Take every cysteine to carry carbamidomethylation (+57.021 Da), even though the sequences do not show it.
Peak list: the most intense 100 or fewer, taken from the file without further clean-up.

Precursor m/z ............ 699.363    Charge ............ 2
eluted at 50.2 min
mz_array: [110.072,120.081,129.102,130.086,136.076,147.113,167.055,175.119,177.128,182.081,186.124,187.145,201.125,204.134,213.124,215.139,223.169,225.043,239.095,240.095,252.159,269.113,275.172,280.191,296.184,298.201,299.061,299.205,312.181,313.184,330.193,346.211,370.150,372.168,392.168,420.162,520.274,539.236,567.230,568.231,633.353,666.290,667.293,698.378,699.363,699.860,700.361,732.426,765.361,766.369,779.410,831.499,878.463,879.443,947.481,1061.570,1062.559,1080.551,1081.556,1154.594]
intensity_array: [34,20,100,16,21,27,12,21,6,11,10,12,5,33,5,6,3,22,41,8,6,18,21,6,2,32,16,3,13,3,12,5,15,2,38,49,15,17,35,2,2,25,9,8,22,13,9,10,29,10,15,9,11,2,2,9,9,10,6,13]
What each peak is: 147.113 (y1 +K), 204.134 (y2 +G), 275.172 (y3 +A), 346.211 (y4 +A), 520.274 (y6 +SS), 633.353 (y7 +I), 732.426 (y8 +V), 831.499 (y9 +V), 420.162 (b5), 567.230 (b6 +F), 666.290 (b7 +V), 765.361 (b8 +V), 878.463 (b9 +I), 129.102 (y1-H2O), 130.086 (y1-NH3), 186.124 (y2-H2O), 947.481 (b10-H2O), 392.168 (a5), 539.236 (a6), 699.363 (prec 2+), 110.072 (imm. H), 120.081 (imm. F), 568.231 (b6 M+1), 667.293 (b7 M+1), 699.860 (prec 2+ M+1), 700.361 (prec 2+ M+2), 766.369 (b8 M+1)
Best hit: (-17.03)-QGGGHFVVISSAAGK (0.99)
Mods: cyclisation to pyroglutamate on the N-terminus; Calculated monoisotopic mass: 1396.7099 Da; Intensity explained: 61%; Cleavages seen: 9 of 14; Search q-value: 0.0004; Residues the ladder does not order: Q1-H5

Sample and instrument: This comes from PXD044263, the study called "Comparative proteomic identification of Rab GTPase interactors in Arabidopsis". This sample is of Arabidopsis thaliana origin. Conditions of this sample: strain: Col-0; material: roots; treatment: naphthyl acetic acid; dose: 5 µM; time: 3 days after treatment (17 days growth); medium: 0.3x Murashige and Skoog, 1% sucrose, liquid; extract: anti-GFP co-immunoprecipitation of crosslinked microsomes. Cleaved with trypsin. Instrument = Q Exactive.